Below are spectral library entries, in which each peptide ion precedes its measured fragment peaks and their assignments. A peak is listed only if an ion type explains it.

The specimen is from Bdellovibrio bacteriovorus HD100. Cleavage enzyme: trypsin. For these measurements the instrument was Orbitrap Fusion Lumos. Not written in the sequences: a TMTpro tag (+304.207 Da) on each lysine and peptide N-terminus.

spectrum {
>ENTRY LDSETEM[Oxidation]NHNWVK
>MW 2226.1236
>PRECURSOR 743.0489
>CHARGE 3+
m/z | intensità | assegnazione
252.109 | 15 | internal NH
305.215 | 10 | whole tag
418.298 | 16 | b1
451.319 | 100 | y1
494.286 | 15 | y5^2+
533.324 | 29 | b2
550.387 | 83 | y2
689.316 | 12 | b9^2+
721.715 | 49 | p-64^3+
736.466 | 69 | y3
737.370 | 19 | p-17^3+
746.338 | 28 | b10^2+
749.399 | 28 | b4
832.437 | 12 | b5-18
839.382 | 11 | b11^2+
951.495 | 10 | a6
979.488 | 36 | b6
1062.521 | 14 | b7-64
1126.522 | 10 | b7
1176.567 | 24 | b8-64
1240.568 | 12 | b8
}
Confidence: high

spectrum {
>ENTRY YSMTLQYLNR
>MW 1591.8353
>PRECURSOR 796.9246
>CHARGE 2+
m/z | intensità | assegnazione
272.135 | 41 | y2-17
289.162 | 16 | y2
305.213 | 37 | whole tag
402.246 | 24 | y3
440.283 | 41 | a1
468.277 | 71 | b1
555.309 | 36 | b2
565.308 | 38 | y4
686.347 | 39 | b3
693.367 | 25 | y5
769.385 | 20 | b4-18
787.396 | 74 | b4
787.920 | 31 | p-18^2+
788.411 | 39 | p-17^2+
806.450 | 18 | y6
900.475 | 57 | b5
907.499 | 30 | y7
1028.537 | 81 | b6
1038.535 | 32 | y8
1125.570 | 100 | y9
1191.601 | 32 | b7
}
Confidence: high

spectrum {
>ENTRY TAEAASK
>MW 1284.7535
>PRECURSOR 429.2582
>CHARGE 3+
m/z | intensità | assegnazione
269.679 | 7 | y2^2+
305.214 | 14 | whole tag
406.262 | 22 | b1
451.320 | 47 | y1
477.298 | 35 | b2
538.352 | 66 | y2
578.347 | 11 | a3
591.381 | 6 | y3-18
606.341 | 100 | b3
609.389 | 13 | y3
649.383 | 7 | a4
677.379 | 43 | b4
680.426 | 4 | y4
748.414 | 5 | b5
}
Confidence: high